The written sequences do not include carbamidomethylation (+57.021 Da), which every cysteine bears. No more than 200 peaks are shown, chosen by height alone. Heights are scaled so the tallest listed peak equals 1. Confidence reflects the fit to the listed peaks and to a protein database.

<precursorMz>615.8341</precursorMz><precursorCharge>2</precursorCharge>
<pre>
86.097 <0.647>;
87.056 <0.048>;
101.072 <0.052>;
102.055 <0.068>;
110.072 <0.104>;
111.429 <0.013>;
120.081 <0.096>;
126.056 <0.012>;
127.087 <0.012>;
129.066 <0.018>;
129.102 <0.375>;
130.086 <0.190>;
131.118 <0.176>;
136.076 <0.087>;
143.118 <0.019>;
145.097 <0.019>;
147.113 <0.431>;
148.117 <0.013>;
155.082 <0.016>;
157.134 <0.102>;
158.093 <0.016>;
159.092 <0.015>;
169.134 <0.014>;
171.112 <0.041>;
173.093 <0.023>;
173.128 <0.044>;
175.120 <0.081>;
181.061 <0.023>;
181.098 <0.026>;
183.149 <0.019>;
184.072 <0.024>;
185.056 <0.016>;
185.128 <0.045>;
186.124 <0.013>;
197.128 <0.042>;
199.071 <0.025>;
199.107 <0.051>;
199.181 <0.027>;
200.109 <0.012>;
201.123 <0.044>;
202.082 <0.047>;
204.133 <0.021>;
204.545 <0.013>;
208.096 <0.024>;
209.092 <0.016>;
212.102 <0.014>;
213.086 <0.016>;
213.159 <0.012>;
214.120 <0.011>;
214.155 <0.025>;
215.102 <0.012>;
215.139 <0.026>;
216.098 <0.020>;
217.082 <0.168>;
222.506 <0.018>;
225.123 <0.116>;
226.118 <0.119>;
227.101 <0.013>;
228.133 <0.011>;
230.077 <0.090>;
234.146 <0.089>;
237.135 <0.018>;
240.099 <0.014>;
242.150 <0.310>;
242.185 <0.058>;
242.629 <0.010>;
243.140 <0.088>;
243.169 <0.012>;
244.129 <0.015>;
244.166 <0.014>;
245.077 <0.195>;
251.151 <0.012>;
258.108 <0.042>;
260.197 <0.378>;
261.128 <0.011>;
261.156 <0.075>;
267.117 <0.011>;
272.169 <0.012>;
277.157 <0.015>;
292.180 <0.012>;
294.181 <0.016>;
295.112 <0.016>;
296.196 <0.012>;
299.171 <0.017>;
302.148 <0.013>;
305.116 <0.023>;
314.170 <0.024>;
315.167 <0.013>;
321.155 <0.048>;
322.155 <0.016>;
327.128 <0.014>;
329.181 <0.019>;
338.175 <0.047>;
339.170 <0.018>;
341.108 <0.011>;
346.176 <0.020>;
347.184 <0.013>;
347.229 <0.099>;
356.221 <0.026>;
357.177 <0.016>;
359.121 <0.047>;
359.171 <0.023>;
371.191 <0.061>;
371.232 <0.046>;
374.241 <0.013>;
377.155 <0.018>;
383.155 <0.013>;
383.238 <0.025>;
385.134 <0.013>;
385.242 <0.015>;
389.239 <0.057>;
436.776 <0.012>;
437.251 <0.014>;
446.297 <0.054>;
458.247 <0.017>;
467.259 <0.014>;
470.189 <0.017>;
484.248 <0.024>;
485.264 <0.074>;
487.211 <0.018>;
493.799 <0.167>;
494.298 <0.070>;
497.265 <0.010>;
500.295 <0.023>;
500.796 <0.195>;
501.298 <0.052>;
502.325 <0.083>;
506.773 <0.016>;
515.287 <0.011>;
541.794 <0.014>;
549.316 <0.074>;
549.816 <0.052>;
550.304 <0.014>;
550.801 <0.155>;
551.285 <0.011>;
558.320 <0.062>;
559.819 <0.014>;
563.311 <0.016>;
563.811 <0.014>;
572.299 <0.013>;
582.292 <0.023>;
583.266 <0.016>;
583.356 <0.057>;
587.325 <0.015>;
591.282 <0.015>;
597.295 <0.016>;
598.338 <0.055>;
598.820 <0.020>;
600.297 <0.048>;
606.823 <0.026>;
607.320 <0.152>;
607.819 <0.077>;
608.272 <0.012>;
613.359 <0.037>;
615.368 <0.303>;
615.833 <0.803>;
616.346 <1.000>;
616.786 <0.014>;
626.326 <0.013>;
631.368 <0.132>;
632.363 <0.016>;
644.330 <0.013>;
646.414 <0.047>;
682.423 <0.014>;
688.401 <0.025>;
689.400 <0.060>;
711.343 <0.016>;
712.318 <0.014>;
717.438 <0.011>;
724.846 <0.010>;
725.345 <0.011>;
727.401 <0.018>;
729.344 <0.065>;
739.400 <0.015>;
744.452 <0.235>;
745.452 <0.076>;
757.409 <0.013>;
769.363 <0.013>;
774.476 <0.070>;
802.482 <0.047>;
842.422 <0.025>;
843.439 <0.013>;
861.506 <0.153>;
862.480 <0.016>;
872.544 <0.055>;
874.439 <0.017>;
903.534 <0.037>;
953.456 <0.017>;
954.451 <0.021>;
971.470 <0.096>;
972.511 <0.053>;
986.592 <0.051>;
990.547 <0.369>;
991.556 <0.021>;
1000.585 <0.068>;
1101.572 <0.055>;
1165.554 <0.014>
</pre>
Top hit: DENKLELEIK (confidence 0.99)
PTMs: none; Theoretical neutral mass: 1229.6503 Da; Bond coverage: 9 of 9; Observed mass: 1229.654 Da; Stretches of unproven order: none
What each peak is: 86.097 [L/I immonium]; 87.056 [N immonium]; 102.055 [E immonium]; 129.102 [y1-H2O]; 130.086 [y1-NH3]; 147.113 [y1]; 148.117 [y1 M+1]; 217.082 [a2]; 242.185 [y2-H2O]; 243.169 [y2-NH3]; 245.077 [b2]; 260.197 [y2]; 341.108 [b3-H2O]; 356.221 [int. LEL]; 359.121 [b3]; 371.232 [y3-H2O]; 389.239 [y3]; 436.776 [y7++]; 470.189 [b4-NH3]; 485.264 [int. LELE]; 487.211 [b4]; 493.799 [y8++]; 494.298 [y8++ M+1]; 502.325 [y4]; 549.316 [y9-H2O++]; 549.816 [y9-H2O++ M+1]; 558.320 [y9++]; 582.292 [b5-H2O]; 600.297 [b5]; 606.823 [prec-H2O++]; 607.320 [prec-NH3++]; 607.819 [prec-NH3++ M+1]; 613.359 [y5-H2O]; 615.833 [prec++]; 631.368 [y5]; 712.318 [b6-NH3]; 729.344 [b6]; 744.452 [y6]; 745.452 [y6 M+1]; 842.422 [b7]; 872.544 [y7]; 953.456 [b8-H2O]; 954.451 [b8-NH3]; 971.470 [b8]; 986.592 [y8]

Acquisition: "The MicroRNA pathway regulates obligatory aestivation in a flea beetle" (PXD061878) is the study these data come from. The origin of the sample is Psylliodes chrysocephalus. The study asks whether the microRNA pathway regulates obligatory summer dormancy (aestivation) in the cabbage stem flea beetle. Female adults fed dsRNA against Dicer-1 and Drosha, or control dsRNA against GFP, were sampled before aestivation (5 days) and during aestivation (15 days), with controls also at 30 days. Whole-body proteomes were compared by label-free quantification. Experimental condition: material: whole body, adult females (pool of 4). Proteins were digested with trypsin. The mass spectrometer used was Q Exactive, with HCD as the fragmentation method.